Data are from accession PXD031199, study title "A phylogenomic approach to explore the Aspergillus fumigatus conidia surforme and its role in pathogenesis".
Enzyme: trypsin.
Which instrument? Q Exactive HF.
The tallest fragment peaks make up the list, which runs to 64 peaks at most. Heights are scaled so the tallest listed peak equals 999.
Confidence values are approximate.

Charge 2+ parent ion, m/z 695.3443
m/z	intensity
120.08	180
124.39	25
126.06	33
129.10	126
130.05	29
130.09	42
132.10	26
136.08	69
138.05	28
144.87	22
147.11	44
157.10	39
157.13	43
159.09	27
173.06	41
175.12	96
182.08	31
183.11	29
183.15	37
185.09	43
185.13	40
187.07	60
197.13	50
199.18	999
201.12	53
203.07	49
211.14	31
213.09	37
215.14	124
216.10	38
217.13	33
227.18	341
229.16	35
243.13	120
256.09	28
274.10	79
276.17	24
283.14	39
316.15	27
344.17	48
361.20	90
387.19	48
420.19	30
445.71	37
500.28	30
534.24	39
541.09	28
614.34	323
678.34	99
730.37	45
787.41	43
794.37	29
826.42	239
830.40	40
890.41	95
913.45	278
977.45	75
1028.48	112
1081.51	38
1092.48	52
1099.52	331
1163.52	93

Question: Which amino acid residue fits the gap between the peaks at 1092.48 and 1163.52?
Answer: The two peaks differ by 71.04; this matches alanine (A), residue mass 71.04.

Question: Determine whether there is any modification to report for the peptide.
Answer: Yes, the peptide carries oxidation on M9.

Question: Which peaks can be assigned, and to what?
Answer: 199.18 is a2, 227.18 is b2, 1099.52 is y10-CH4SO, 614.34 is y5-CH4SO, 913.45 is y8-CH4SO, 826.42 is y7-CH4SO, 1028.48 is y9-CH4SO, 678.34 is y5, 175.12 is y1, 890.41 is y7, 1163.52 is y10, 361.20 is y2, 274.10 is ADS internal, 977.45 is y8, 1092.48 is y9, 387.19 is IADS internal, 344.17 is y2-NH3, 445.71 is y7(2+), 500.28 is b5, 159.09 is imm(W)

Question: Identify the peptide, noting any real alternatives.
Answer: LIADSPDGM[Oxidation]IWR (99%)

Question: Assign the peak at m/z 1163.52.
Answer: Peak m/z 1163.52 -> y10: the last 10 residues (ADSPDGMIWR), charge 1+.